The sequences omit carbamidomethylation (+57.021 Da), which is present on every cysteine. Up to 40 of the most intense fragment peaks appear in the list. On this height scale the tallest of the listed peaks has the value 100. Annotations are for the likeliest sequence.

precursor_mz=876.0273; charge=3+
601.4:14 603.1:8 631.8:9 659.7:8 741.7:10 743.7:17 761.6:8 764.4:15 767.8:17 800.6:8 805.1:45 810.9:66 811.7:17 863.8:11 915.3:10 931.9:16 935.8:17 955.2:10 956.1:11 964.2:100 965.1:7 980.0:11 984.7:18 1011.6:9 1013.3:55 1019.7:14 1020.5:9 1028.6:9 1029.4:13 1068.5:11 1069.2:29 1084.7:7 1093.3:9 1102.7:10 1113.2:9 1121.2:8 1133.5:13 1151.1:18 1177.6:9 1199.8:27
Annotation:
601.4	y5+
764.4	y6+
603.1	y10++
659.7	y12++
743.7	y13++
956.1	y16++
984.7	y17++
1199.8	y21++
931.9	b17++
805.1	y22-H3PO4+++
1121.2	b21-H3PO4++
1177.6	b22-H3PO4++
631.8	y11++ or y16-H2O+++
964.2	y18-H3PO4++ or b18-H3PO4++
1013.3	y18++ or b18++
1113.2	b20++ or a10+
Peptide: DLDEEGGS[Phospho]EES[Phospho]GGRGNLYEALLR [high, 99%]
Modified residues: phosphorylation on S8 and phosphorylation on S11; Formula: C101H162N30O48P2; Share of listed intensity explained: 52%; Bond coverage: 8 of 22; Neutral mass: 2625.060 Da

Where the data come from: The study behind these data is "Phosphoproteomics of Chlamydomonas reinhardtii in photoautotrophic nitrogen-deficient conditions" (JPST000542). The study asks which phosphorylation events depend on the kinase TAR1 in Chlamydomonas reinhardtii under photoautotrophic nitrogen-deficient conditions with air containing 5% CO2. Wild type, the tar1-1 mutant and a third line (C1, probably a complemented line) were sampled at 0, 0.5 and 6 h, with four replicates each, for phosphoproteomics. Conditions of this sample: organism: Chlamydomonas reinhardtii; material: cells; genotype: tar1-1 mutant; medium: photoautotrophic, nitrogen-deficient, air with 5% CO2. Digestion protease: trypsin. Spectra from LTQ Orbitrap. Fragments were measured at unit resolution, so match them within 0.5 m/z.